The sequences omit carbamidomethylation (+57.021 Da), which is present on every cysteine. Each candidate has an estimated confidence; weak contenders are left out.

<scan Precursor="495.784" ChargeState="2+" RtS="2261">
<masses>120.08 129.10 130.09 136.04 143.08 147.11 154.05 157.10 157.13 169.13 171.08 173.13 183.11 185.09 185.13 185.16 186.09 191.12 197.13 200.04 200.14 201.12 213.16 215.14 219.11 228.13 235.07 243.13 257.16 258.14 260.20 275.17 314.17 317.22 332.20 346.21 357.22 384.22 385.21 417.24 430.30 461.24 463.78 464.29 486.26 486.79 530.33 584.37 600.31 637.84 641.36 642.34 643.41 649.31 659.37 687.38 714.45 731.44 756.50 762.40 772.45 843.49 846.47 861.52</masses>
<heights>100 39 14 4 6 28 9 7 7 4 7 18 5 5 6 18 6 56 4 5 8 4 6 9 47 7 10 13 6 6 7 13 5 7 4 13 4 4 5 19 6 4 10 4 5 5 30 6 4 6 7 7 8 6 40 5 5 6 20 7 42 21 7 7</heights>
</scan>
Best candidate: FAIEIAAQK
Match probability: 0.99
Mods: none
Calculated mass: 989.5546 Da
Cleavages seen: 8 of 8
Protein match: 5'-3' exoribonuclease 1 (xrn-1, Q9BHK7)
Precursor neutral mass: 989.553 Da
Stretches of unproven order: none
Annotation:
147.11: y1
275.17: y2
346.21: y3
417.24: y4
530.33: y5
659.37: y6
772.45: y7
843.49: y8
219.11: b2
332.20: b3
461.24: b4
129.10: y1-H2O
130.09: y1-NH3
257.16: y2-H2O
258.14: y2-NH3
641.36: y6-H2O
642.34: y6-NH3
191.12: a2
143.08: int AA
157.13: int AI-CO
185.13: int AI
215.14: int IE-CO
243.13: int IE
314.17: int AIE
384.22: int IAAQ
385.21: int EIAA
120.08: immonium F

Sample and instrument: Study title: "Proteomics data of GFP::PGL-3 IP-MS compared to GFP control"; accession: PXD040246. This sample is of Caenorhabditis elegans origin. Sample conditions: material: embryos; treatment: heat stress (26 °C); extract: GFP-Trap immunoprecipitation. The peptides result from digestion with trypsin. Instrument: Orbitrap Exploris 480; fragmentation: HCD.